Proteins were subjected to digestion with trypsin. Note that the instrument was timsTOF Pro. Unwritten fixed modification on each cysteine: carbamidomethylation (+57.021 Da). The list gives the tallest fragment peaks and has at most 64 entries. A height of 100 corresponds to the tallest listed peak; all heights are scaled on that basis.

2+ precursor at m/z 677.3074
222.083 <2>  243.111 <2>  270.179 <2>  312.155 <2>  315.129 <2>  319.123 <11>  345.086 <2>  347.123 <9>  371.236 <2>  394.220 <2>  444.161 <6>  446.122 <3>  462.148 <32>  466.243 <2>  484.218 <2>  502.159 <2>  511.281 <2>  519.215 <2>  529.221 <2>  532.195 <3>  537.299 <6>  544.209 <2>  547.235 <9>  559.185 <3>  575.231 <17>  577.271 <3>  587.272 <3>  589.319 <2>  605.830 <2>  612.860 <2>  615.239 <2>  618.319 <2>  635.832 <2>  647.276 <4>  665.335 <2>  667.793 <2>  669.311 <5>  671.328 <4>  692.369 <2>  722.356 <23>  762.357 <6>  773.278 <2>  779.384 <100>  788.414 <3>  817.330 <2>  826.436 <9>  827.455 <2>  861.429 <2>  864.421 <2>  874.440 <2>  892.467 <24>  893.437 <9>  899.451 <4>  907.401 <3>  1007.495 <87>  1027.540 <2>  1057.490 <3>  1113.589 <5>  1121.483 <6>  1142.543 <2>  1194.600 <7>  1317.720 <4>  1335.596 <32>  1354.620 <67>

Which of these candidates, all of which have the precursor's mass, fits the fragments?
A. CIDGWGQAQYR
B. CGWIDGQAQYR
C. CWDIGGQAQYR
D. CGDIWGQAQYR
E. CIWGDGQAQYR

Candidate C, CWDIGGQAQYR. Matched ions (b and y): 4 for A, 4 for B, 10 for C, 4 for D and 4 for E.

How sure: very strong
Assigned peaks: {"GGQ internal": 243.111, "a2": 319.123, "b2": 347.123, "b3": 462.148, "y3": 466.243, "a4": 547.235, "b4": 575.231, "y5": 665.335, "y6": 722.356, "y7-NH3": 762.357, "y7": 779.384, "b7": 817.330, "y8": 892.467, "y9": 1007.495}